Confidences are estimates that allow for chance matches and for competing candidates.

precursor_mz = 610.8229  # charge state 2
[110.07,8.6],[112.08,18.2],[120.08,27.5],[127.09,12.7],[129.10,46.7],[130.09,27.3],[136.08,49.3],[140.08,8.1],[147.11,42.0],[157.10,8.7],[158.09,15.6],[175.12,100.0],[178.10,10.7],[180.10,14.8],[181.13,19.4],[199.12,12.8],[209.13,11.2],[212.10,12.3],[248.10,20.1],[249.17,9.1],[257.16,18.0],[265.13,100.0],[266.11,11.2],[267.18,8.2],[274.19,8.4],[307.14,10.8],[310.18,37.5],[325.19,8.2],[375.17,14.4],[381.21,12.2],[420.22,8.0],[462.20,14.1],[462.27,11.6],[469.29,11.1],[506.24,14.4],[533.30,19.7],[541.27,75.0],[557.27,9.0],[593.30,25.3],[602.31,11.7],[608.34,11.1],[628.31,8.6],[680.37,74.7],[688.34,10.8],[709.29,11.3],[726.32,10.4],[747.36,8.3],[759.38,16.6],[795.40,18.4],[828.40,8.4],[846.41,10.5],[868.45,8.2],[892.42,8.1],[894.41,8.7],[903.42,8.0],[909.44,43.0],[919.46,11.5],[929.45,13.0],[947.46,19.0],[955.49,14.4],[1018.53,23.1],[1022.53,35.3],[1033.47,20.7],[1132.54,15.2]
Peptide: (+42.01)-RLNDFASTVR
Posterior probability: 99%
PTMs: acetylation on the N-terminus | Calculated mass: 1219.6309 Da | Intensity explained: 43% | Measured neutral mass: 1219.631 Da | Order not fixed by the main ion series: none
Ions assigned: 175.12 -> y1, 274.19 -> y2, 462.27 -> y4, 533.30 -> y5, 680.37 -> y6, 795.40 -> y7, 909.44 -> y8, 1022.53 -> y9, 199.12 -> b1, 541.27 -> b4, 688.34 -> b5, 759.38 -> b6, 846.41 -> b7, 947.46 -> b8, 158.09 -> y1-NH3, 257.16 -> y2-NH3, 892.42 -> y8-NH3, 828.40 -> b7-H2O, 929.45 -> b8-H2O, 919.46 -> a8, 602.31 -> precursor-NH3²⁺, 120.08 -> imm F

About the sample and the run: This sample is of Homo sapiens origin. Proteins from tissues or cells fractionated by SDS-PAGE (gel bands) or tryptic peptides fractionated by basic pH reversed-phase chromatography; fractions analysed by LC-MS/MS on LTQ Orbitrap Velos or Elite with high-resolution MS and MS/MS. Sample conditions: clinical group: histologically normal; time: adult; material: frontal cortex; extract: SDS-PAGE gel protein fractionation; method: gel fractionation, LTQ Orbitrap Elite; fraction: 24. Digested with trypsin. Tandem mass spectra were obtained by HCD.